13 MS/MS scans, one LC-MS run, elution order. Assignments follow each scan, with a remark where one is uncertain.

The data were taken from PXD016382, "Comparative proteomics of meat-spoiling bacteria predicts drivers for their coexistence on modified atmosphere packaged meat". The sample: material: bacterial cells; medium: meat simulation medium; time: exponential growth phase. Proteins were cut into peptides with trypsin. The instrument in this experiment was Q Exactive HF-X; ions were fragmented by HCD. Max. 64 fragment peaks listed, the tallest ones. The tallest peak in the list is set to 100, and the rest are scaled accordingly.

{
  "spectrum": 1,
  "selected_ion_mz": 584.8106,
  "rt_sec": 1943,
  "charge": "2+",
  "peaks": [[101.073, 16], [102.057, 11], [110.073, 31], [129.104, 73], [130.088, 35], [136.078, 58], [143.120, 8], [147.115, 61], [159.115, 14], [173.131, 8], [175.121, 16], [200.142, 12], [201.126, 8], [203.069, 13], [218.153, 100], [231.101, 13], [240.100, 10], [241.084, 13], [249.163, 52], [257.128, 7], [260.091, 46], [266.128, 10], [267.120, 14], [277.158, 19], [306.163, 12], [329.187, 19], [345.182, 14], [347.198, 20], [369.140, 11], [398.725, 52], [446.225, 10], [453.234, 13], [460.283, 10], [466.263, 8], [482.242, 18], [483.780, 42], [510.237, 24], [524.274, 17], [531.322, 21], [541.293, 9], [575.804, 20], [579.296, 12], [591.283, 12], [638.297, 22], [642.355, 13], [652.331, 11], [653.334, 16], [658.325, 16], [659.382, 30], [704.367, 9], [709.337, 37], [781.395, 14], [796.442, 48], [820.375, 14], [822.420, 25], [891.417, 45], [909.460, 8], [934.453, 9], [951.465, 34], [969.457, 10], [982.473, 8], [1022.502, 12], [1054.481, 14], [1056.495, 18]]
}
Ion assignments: 147.12 y1, 218.15 y2, 347.20 y3, 460.28 y4, 531.32 y5, 659.38 y6, 796.44 y7, 398.73 y7++, 483.78 y9++, 541.29 y10++, 203.07 b2, 260.09 b3, 510.24 b5, 638.30 b6, 709.34 b7, 822.42 b8, 951.47 b9, 1022.50 b10, 129.10 y1-H2O, 130.09 y1-NH3, 200.14 y2-H2O, 201.13 y2-NH3, 329.19 y3-H2O, 642.36 y6-NH3, 482.24 a5, 575.80 precursor-H2O++, 266.13 int HQ, 101.07 immonium Q, 102.06 immonium E, 110.07 immonium H
Leading candidate: SDGLHQAIEAK (very high, 99%)
Formula: C49H81N15O18; Mass error: +15.6 ppm; Share of listed intensity explained: 62%; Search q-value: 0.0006; Measured neutral mass: 1167.607 Da; Order not fixed by the main ion series: none

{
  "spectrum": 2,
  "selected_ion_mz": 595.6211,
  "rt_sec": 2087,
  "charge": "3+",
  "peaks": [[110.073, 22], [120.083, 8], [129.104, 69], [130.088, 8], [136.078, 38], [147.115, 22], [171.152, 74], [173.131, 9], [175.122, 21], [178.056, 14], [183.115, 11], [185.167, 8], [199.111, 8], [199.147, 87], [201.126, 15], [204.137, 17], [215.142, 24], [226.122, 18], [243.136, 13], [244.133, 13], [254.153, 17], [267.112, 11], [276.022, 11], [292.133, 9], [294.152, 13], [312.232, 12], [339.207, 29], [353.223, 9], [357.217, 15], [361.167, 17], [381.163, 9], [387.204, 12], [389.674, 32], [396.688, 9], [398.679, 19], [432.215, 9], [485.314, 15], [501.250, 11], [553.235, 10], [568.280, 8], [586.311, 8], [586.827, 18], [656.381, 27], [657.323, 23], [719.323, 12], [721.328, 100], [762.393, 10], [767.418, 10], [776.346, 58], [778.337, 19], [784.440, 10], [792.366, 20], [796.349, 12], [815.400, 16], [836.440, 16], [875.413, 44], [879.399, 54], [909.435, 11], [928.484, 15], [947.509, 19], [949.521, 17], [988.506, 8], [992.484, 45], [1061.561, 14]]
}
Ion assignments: 175.12 y1, 387.20 y3, 501.25 y4, 719.32 y6, 776.35 y7, 875.41 y8, 988.51 y9, 796.35 b7, 398.68 b7++, 909.44 b8, 778.34 b7-H2O, 389.67 b7-H2O++, 226.12 int VGS-H2O, 244.13 int VGS, 357.22 int IVGS, 110.07 immonium H
Leading candidate: HPANM[Oxidation]QTIVGSMNPDR at M+1 (high, 85%)
Formula: C72H118N24O25S2; Share of listed intensity explained: 24%; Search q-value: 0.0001; Measured neutral mass: 1783.841 Da (M+1 peak); Order not fixed by the main ion series: H1-T7, S11-M12, P14-D15

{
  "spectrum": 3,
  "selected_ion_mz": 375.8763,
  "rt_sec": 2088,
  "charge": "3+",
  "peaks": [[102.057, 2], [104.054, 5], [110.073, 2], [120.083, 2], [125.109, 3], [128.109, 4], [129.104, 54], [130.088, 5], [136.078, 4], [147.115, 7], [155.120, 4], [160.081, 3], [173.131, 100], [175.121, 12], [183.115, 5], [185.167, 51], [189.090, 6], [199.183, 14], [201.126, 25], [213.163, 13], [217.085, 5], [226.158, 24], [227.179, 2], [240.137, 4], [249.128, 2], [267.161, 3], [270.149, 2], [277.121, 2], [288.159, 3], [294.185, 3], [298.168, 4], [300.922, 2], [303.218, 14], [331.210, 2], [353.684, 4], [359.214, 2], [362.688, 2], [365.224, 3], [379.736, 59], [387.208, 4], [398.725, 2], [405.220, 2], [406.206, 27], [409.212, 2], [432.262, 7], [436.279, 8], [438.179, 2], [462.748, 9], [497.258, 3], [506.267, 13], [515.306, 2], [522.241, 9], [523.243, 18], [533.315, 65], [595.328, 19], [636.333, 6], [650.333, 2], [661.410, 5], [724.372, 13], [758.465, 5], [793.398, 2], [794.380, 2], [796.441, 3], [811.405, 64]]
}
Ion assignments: 175.12 y1, 303.22 y2, 432.26 y3, 595.33 y4, 298.17 y4++, 724.37 y5, 362.69 y5++, 811.41 y6, 406.21 y6++, 462.75 y7++, 506.27 y8++, 201.13 b2, 353.68 y5-H2O++, 793.40 y6-H2O, 794.38 y6-NH3, 497.26 y8-H2O++, 183.12 b2-H2O, 173.13 a2, 189.09 int SE-CO, 217.09 int SE, 270.15 int SIS-H2O, 288.16 int SIS, 102.06 immonium E, 136.08 immonium Y
Leading candidate: LSISEYEKR at M+1 (very high, 99%)
Formula: C49H81N13O17; Share of listed intensity explained: 46%; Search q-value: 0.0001; Measured neutral mass: 1124.607 Da (M+1 peak); Order not fixed by the main ion series: none

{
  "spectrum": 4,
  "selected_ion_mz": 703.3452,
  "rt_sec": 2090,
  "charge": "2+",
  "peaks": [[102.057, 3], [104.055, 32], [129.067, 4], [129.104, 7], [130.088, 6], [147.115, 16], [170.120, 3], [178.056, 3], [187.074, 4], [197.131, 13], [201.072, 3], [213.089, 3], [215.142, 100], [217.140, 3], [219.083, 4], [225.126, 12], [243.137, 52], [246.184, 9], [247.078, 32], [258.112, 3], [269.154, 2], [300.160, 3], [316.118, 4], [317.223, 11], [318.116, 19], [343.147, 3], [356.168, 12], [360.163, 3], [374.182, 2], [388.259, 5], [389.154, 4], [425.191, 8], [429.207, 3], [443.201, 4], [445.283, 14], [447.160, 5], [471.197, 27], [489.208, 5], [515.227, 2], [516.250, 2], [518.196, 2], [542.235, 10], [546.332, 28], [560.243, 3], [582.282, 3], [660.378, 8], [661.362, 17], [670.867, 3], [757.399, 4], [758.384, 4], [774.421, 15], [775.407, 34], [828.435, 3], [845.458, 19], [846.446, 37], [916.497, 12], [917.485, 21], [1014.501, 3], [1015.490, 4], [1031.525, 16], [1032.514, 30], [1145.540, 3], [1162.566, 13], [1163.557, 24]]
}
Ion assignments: 147.12 y1, 246.18 y2, 317.22 y3, 388.26 y4, 445.28 y5, 546.33 y6, 660.38 y7, 775.41 y8, 846.45 y9, 917.49 y10, 1032.51 y11, 1163.56 y12, 582.28 y12++, 243.14 b2, 374.18 b3, 489.21 b4, 560.24 b5, 129.10 y1-H2O, 130.09 y1-NH3, 757.40 y8-H2O, 758.38 y8-NH3, 828.44 y9-H2O, 1014.50 y11-H2O, 1015.49 y11-NH3, 1145.54 y12-H2O, 225.13 b2-H2O, 356.17 b3-H2O, 471.20 b4-H2O, 542.24 b5-H2O, 102.06 a1, 215.14 a2, 129.07 int GA, 187.07 int DA, 219.08 int MD-CO, 247.08 int MD, 258.11 int DAA, 318.12 int MDA, 360.16 int IMD, 389.15 int MDAA, 104.06 immonium M
Leading candidate: EIMDAAN[Deamidated]NTGAAVK (low, 50%) / EIMDAANN[Deamidated]TGAAVK (low, 45%)
The fragments leave the site open.
Measured neutral mass: 1404.676 Da

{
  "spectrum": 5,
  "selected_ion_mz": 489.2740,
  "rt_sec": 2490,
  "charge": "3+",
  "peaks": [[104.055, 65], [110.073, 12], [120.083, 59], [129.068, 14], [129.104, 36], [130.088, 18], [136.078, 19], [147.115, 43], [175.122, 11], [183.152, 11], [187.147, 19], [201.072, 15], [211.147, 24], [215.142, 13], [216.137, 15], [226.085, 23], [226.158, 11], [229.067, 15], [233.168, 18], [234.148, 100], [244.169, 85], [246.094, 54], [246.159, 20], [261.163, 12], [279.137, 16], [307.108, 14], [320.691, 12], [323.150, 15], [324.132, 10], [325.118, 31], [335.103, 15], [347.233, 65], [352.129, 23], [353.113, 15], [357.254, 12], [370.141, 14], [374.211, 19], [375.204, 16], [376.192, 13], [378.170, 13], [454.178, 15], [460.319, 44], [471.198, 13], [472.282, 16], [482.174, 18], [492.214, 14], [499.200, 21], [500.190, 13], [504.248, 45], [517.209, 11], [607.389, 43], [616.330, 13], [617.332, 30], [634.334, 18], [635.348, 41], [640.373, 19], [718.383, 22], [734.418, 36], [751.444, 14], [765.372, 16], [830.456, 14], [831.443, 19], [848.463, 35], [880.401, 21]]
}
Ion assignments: 175.12 y1, 246.16 y2, 375.20 y3, 504.25 y4, 617.33 y5, 718.38 y6, 640.37 y11++, 323.15 b3, 634.33 b6, 374.21 b7++, 848.46 b8, 616.33 b6-H2O, 830.46 b8-H2O, 831.44 b8-NH3, 472.28 b9-H2O++, 110.07 immonium H
Leading candidate: ANHPLTLTLEEAR at M+1 (very high, 99%)
Formula: C63H105N19O21; Share of listed intensity explained: 21%; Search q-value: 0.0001; Measured neutral mass: 1464.800 Da (M+1 peak); Order not fixed by the main ion series: A1-N2, P4-T6

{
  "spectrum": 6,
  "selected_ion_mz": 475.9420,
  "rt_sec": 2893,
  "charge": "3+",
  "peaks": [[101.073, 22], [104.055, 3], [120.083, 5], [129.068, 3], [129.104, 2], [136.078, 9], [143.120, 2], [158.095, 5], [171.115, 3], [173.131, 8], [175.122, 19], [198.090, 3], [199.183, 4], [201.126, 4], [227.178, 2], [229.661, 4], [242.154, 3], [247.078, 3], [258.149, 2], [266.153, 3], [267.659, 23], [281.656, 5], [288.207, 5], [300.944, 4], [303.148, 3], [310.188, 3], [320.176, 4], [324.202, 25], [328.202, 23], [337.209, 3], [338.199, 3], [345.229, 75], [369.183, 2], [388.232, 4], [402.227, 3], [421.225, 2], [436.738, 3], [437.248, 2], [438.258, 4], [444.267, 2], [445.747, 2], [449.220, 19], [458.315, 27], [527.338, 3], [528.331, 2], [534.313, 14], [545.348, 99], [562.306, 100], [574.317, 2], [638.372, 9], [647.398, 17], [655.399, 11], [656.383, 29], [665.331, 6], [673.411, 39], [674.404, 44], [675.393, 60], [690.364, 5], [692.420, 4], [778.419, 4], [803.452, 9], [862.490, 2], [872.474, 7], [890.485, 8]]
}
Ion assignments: -
Leading candidate: not identified
Measured neutral mass: 1424.804 Da

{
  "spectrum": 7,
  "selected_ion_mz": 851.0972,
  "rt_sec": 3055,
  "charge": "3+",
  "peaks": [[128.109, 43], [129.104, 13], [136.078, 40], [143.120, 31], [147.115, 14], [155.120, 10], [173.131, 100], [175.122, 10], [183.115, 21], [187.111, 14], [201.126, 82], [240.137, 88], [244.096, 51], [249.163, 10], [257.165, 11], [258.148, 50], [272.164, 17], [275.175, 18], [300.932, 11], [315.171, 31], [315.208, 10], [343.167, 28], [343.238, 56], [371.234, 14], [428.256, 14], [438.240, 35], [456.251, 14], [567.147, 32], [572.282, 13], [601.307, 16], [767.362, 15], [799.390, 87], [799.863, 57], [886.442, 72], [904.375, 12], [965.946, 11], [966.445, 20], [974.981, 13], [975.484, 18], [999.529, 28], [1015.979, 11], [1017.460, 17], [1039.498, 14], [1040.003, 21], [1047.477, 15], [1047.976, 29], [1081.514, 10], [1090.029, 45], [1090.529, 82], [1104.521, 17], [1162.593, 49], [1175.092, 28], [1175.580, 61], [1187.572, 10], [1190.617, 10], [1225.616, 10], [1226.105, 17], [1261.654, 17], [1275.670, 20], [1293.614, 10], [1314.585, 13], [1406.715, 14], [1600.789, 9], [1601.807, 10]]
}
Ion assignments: 147.12 y1, 275.18 y2, 438.24 y3, 601.31 y4, 886.44 y7, 999.53 y8, 1162.59 y9, 1275.67 y10, 1406.72 y11, 1600.79 y13, 1039.50 y17++, 1090.03 y18++, 1175.09 y20++, 1225.62 y21++, 201.13 b2, 258.15 b3, 371.23 b4, 572.28 b11++, 974.98 b18++, 129.10 y1-H2O, 257.17 y2-H2O, 343.17 y5-NH3++, 1081.51 y18-NH3++, 183.12 b2-H2O, 240.14 b3-H2O, 767.36 b14-NH3++, 173.13 a2, 343.24 a4, 244.10 int EN, 272.16 int TGI, 136.08 immonium Y, 975.48 b18++ 13C, 1040.00 y17++ 13C, 1090.53 y18++ 13C
Leading candidate: VTGITENYAGHMIYISPTYYQK at M+2 (very high, 99%)
Formula: C117H173N27O35S; Share of listed intensity explained: 63%; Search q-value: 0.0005; Measured neutral mass: 2550.270 Da (M+2 peak); Order not fixed by the main ion series: E6-A9, G10-H11, S16-T18

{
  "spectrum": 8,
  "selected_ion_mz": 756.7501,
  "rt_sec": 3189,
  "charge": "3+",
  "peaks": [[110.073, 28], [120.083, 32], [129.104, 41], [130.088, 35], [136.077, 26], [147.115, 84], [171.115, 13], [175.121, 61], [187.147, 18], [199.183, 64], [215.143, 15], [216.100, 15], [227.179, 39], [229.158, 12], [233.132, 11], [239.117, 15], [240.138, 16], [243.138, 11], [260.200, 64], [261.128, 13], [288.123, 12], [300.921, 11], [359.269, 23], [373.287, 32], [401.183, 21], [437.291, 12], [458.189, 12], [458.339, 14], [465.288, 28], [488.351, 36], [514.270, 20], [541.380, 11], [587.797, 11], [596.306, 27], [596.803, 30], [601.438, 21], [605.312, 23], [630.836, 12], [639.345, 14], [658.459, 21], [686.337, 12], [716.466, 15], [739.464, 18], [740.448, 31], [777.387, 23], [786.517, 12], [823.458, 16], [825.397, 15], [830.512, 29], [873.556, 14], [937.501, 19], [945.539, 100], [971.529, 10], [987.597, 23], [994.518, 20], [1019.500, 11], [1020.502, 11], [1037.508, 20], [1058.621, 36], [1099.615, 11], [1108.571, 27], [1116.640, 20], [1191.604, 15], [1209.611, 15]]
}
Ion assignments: 147.12 y1, 260.20 y2, 359.27 y3, 458.34 y4, 658.46 y6, 786.52 y7, 873.56 y8, 987.60 y9, 1116.64 y10, 777.39 b7, 1037.51 b9, 129.10 y1-H2O, 130.09 y1-NH3, 1099.62 y10-NH3, 240.14 b2-H2O, 1019.50 b9-H2O, 120.08 immonium F, 136.08 immonium Y, 1020.50 b9-H2O 13C
Leading candidate: EKVAFSDPYLENSQSIVVLK at M+2 (very high, 99%)
Formula: C103H164N24O33; Share of listed intensity explained: 33%; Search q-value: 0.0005; Measured neutral mass: 2267.228 Da (M+2 peak); Order not fixed by the main ion series: E1-D7, P8-Y9, S15-I16

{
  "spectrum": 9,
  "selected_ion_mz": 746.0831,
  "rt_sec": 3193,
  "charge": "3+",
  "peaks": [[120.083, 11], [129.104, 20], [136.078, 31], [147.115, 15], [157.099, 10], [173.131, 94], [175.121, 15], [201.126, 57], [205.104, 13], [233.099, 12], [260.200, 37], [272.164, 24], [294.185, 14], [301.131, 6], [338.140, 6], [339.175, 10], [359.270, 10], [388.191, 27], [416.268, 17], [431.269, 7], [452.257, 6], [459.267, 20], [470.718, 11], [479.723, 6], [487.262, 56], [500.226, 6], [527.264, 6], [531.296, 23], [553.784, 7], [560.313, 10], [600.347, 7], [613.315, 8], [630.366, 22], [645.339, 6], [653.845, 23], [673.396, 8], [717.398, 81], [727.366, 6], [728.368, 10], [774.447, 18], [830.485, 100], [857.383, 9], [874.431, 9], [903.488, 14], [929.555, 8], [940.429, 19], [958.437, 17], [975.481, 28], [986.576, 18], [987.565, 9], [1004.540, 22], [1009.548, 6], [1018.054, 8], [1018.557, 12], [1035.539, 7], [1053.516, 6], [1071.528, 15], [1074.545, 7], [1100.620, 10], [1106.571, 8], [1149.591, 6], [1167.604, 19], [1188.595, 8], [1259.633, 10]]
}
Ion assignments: 175.12 y1, 416.27 y3, 531.30 y4, 630.37 y5, 717.40 y6, 830.49 y7, 929.56 y8, 986.58 y9, 1100.62 y10, 1018.05 y19++, 201.13 b2, 272.16 b3, 653.85 b13++, 1009.55 y19-NH3++, 645.34 b6-NH3, 173.13 a2, 129.10 int GV-CO, 157.10 int GV, 120.08 immonium F, 1018.56 y19++ 13C
Leading candidate: SIAFDKTGTLTNGVLSVDQIR at M+1 (very high, 99%)
Formula: C97H163N27O33; Share of listed intensity explained: 49%; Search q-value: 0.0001; Measured neutral mass: 2235.227 Da (M+1 peak); Order not fixed by the main ion series: S1-I2, F4-T11, Q19-I20

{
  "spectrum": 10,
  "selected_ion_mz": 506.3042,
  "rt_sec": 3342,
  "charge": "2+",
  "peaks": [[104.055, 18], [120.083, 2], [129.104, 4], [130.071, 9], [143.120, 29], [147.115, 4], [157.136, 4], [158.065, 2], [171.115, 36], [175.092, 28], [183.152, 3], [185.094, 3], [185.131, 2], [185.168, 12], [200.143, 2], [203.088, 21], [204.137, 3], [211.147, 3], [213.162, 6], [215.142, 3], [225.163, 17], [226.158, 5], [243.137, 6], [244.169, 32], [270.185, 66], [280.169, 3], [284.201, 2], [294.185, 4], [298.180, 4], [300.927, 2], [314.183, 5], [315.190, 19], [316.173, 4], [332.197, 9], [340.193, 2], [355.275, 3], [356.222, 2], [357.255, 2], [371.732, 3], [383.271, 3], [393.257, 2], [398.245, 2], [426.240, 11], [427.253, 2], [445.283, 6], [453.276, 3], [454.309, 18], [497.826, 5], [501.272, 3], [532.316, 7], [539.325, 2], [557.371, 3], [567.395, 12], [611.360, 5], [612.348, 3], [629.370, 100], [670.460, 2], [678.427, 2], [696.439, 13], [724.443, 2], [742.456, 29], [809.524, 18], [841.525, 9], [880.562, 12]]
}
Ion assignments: 147.12 y1, 244.17 y2, 357.26 y3, 454.31 y4, 567.40 y5, 284.20 y5++, 696.44 y6, 809.52 y7, 880.56 y8, 203.09 b2, 316.17 b3, 129.10 y1-H2O, 226.16 y2-H2O, 678.43 y6-H2O, 175.09 a2, 340.19 int ELP, 356.22 int LEL, 453.28 int LELP, 104.06 immonium M
Leading candidate: MALELPLPK (very high, 99%)
Formula: C47H82N10O12S; Mass error: +10.3 ppm; Share of listed intensity explained: 31%; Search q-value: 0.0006; Measured neutral mass: 1010.594 Da; Order not fixed by the main ion series: none

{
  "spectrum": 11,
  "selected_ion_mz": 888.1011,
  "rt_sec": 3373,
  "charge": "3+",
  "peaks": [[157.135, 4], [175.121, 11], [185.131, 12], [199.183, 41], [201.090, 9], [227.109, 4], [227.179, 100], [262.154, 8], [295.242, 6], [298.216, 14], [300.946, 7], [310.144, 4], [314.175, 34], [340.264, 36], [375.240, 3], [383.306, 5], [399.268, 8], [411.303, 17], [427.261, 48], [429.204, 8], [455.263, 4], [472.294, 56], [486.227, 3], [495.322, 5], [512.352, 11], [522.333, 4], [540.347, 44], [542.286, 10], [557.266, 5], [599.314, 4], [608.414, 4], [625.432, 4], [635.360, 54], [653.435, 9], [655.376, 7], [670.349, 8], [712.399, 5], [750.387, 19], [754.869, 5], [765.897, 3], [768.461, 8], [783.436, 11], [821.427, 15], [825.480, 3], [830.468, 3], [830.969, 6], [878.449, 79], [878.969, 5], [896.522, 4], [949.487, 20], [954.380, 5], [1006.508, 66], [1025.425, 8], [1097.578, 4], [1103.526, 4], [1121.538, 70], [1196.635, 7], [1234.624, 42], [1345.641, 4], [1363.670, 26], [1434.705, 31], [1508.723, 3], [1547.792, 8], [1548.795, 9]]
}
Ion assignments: 175.12 y1, 954.38 y8, 1025.43 y9, 1196.64 b10
Leading candidate: KVTIYSFEEVPETIAYEEGEGDR at M+1 (very low, 25%) / NGVASM[Oxidation]GTSLTNEQIHMLDRVTDR at M+1 (very low, 5%)
The fragments do not clearly separate these candidates.
Measured neutral mass: 2661.281 Da (M+1 peak)

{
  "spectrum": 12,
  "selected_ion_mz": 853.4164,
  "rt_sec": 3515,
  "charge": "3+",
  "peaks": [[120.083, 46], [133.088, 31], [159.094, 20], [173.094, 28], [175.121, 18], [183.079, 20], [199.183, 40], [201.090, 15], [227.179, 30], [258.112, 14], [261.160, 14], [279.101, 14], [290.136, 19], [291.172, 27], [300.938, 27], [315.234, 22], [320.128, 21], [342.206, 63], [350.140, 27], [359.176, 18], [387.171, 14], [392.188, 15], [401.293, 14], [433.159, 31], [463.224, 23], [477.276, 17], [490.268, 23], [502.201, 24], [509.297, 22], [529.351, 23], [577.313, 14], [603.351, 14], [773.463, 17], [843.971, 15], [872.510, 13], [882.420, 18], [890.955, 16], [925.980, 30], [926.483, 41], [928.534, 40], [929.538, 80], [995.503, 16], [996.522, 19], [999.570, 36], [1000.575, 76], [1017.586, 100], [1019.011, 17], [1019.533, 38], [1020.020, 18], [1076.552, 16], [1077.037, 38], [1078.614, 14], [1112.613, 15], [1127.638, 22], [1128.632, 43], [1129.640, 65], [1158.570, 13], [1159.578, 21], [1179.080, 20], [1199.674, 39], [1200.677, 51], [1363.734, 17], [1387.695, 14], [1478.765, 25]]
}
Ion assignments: 261.16 y3, 490.27 y5, 603.35 y6, 773.46 y8, 1017.59 y10, 509.30 y10++, 925.98 y17++, 1019.01 y18++, 201.09 b2, 258.11 b3, 999.57 y10-H2O, 183.08 b2-H2O, 387.17 b4-H2O, 502.20 b5-H2O, 173.09 a2, 320.13 int GFD, 120.08 immonium F, 159.09 immonium W, 926.48 y17++ 13C, 1000.58 y10-H2O 13C
Leading candidate: EAGFDWAEDMHHIPFGLITQGGK at M+2 (high, 90%)
Formula: C116H166N30O34S; Share of listed intensity explained: 34%; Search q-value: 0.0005; Measured neutral mass: 2557.227 Da (M+2 peak); Order not fixed by the main ion series: E1-A2, F4-D5, A7-I13, P14-F15, G16-L17, T19-Q20, G21-K23

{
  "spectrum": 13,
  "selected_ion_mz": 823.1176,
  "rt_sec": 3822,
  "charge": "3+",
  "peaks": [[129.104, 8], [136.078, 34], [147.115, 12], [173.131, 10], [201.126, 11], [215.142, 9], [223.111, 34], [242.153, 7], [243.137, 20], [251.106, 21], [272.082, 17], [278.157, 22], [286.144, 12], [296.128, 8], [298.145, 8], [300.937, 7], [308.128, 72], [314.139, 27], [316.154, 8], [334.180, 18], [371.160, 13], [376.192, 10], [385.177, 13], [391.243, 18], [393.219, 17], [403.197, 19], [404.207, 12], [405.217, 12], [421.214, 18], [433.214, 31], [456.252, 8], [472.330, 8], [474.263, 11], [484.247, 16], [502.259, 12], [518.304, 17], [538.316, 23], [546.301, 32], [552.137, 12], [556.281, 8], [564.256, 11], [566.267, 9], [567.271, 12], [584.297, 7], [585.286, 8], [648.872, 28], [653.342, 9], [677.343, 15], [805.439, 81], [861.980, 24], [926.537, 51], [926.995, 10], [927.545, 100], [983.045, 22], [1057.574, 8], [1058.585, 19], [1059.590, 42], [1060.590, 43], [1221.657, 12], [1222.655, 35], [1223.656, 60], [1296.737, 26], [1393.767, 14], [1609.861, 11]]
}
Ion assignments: 147.12 y1, 1296.74 y11, 648.87 y11++, 1609.86 y14, 805.44 y14++, 861.98 y15++, 983.05 y17++, 201.13 b2, 316.15 b3, 502.26 b5, 129.10 y1-H2O, 1393.77 y12-H2O, 298.15 b3-H2O, 385.18 b4-H2O, 484.25 b5-H2O, 173.13 a2, 474.26 a5, 296.13 int PTD-H2O, 314.14 int PTD
Leading candidate: LSDSVLELPTDPSFFDKLTTIK at M+1 (high, 90%)
Formula: C113H180N24O37; Share of listed intensity explained: 26%; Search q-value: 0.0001; Measured neutral mass: 2466.331 Da (M+1 peak); Order not fixed by the main ion series: L1-S2, S4-V5, L6-E7, P9-D11, P12-I21